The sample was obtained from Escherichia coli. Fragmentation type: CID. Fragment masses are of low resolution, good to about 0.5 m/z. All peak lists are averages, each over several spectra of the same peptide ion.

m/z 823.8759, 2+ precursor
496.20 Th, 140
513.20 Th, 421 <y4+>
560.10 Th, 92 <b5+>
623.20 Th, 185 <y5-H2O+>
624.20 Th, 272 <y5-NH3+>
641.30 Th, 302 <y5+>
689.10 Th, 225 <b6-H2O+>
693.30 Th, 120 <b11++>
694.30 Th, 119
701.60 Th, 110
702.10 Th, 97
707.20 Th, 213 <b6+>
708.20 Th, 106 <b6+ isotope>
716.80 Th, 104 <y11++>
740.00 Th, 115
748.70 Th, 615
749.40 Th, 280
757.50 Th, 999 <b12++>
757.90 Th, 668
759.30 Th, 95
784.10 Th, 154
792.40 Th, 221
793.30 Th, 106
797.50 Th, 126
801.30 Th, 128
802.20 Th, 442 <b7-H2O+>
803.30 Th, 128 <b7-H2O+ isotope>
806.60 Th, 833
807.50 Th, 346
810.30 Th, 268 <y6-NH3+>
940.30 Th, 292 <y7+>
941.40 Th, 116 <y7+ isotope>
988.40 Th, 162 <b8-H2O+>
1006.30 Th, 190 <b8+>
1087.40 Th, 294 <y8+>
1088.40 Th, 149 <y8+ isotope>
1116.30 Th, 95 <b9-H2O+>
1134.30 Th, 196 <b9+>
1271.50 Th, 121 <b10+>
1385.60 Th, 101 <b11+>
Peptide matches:
  ITESEFLWQHNQD - high, 99%
Modified residues: none
Molecular formula: C73H103N19O25
Intensity explained: 57%
Taxon: Escherichia coli